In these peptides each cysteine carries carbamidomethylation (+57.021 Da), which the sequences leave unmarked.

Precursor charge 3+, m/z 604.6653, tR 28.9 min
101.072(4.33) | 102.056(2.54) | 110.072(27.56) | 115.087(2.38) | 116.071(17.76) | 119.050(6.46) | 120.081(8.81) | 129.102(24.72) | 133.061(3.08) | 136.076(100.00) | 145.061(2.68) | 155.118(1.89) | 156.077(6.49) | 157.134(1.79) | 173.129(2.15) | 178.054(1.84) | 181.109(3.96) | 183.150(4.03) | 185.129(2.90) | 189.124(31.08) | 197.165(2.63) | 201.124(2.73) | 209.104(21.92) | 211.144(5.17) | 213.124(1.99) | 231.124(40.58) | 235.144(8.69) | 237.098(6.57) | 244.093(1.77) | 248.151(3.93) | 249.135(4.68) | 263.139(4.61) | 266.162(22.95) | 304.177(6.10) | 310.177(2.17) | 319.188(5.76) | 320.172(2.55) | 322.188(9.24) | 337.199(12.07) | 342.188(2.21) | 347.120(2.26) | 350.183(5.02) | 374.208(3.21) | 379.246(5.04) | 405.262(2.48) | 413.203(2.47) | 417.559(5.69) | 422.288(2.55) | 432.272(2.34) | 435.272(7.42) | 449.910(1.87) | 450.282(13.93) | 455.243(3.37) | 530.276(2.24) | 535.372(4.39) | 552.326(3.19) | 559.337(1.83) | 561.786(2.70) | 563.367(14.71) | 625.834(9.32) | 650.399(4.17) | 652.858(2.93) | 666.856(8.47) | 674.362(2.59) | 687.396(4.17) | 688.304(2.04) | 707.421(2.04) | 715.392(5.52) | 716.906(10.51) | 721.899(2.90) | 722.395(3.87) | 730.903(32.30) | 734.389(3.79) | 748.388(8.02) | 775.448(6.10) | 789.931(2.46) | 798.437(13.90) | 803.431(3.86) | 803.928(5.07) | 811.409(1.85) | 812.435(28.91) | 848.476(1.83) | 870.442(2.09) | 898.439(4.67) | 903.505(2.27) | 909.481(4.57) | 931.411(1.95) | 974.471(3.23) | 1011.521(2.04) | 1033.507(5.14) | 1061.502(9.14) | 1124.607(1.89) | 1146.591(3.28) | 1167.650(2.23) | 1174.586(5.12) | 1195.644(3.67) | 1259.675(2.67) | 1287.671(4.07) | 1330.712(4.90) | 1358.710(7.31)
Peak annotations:
189.124: y2 +VA
775.448: y7
903.505: y8 +Q
266.162: b2 +KH
337.199: b3 +A
450.282: b4 +L
563.367: b5 +I
650.399: b6 +S
707.421: b7 +G
909.481: b9 +SD
455.243: b9++
625.834: b12++ +QGR
674.362: b13++ +P
730.903: b14++ +L
812.435: b15++ +Y
248.151: b2-H2O
249.135: b2-NH3
319.188: b3-H2O
320.172: b3-NH3
432.272: b4-H2O
721.899: b14-H2O++
722.395: b14-NH3++
803.431: b15-H2O++
803.928: b15-NH3++
422.288: a4
535.372: a5
145.061: int(SG)
157.134: int(AL-CO)
173.129: int(IS-CO)
181.109: int(HA-CO)
183.150: int(PL-CO)
185.129: int(AL)
201.124: int(IS)
209.104: int(HA)
211.144: int(PL)
235.144: int(YV-CO)
244.093: int(DQ)
263.139: int(YV)
322.188: int(HAL)
342.188: int(QGR)
347.120: int(SGSD)
374.208: int(PLY)
435.272: int(HALI)
101.072: immonium Q
110.072: immonium H
136.076: immonium Y
Best match: KHALISGSDQGRPLYVA
Assignment confidence: confident
Alternatives: -
Modified residues: none
Elemental formula: C80H130N24O24
Theoretical neutral mass: 1810.9690 Da
Error: +2.8 ppm
Intensity explained: 60%
Backbone bonds with an ion: 12 of 16
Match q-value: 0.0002
Observed mass: 1810.974 Da

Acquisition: The sample originates from Macrostomum lignano. Recorded for this sample: strain: DV1; material: tail tissue; extract: deglycosylated. Digest: Lys-N. Instrument: Q Exactive, HCD.